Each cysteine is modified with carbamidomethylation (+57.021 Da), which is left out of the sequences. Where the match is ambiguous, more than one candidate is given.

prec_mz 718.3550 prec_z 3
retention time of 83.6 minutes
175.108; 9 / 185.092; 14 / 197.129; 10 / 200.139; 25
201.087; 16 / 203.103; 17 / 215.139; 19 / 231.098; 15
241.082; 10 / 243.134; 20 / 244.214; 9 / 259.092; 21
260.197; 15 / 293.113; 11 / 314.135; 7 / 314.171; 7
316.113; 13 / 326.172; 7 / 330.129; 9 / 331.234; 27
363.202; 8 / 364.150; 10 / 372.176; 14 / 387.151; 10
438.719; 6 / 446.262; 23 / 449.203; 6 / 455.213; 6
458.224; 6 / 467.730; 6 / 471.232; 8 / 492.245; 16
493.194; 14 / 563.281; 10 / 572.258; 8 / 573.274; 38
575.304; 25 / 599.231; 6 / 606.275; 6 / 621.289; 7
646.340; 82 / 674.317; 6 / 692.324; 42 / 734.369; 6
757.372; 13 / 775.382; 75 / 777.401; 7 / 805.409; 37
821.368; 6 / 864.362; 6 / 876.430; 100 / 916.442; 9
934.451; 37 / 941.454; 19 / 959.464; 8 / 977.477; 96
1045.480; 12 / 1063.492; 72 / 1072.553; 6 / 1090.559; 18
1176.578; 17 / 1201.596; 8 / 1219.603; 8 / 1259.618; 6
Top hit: AKYEAEIEELTTEAEDALK, probability 99%
PTMs: none | Theoretical neutral mass: 2152.0423 Da | Precursor error: +0.4 ppm | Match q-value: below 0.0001 | Species: Entamoeba histolytica | Neutral mass: 2152.043 Da | Residues whose order the peaks leave open: A1-K2, L18-K19
What each peak is:
876.430	y8
977.477	y9
646.340	y6
775.382	y7
1063.492	b9
692.324	b6
805.409	b7
934.451	b8
331.234	y3
575.304	y5
200.139	b2
446.262	y4
259.092	internal EE
243.134	internal EI
215.139	internal LT
1090.559	y10
203.103	internal TT
1176.578	b10
201.087	internal EA
492.245	b4
260.197	y2
231.098	internal TE
372.176	internal EIE
185.092	internal TT-H2O
493.194	internal YEAE
757.372	y7-H2O
316.113	internal AED
1045.480	b9-H2O
293.113	internal YE
387.151	internal AEDA
563.281	b5
197.129	internal LT-H2O
241.082	internal EE-H2O
364.150	internal YEA
330.129	internal EAE
175.108	internal TT-CO
916.442	b8-H2O
959.464	y9-H2O
363.202	b3
1219.603	y11
1201.596	y11-H2O
314.171	internal AEI
438.719	y8^2
674.317	b6-H2O
1072.553	y10-H2O
1259.618	b11-H2O
467.730	b8^2

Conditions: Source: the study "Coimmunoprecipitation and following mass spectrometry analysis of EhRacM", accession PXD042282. The analysed material came from Entamoeba histolytica HM-1:IMSS. Conditions of this sample: strain: HM-1:IMSS; material: trophozoites; genotype: HA-EhRacM overexpression; treatment: DSP crosslinking; medium: BIS medium; extract: anti-HA co-immunoprecipitation eluate. Digestion of the proteins employed trypsin. Measurements were performed with Orbitrap Fusion Lumos as the instrument.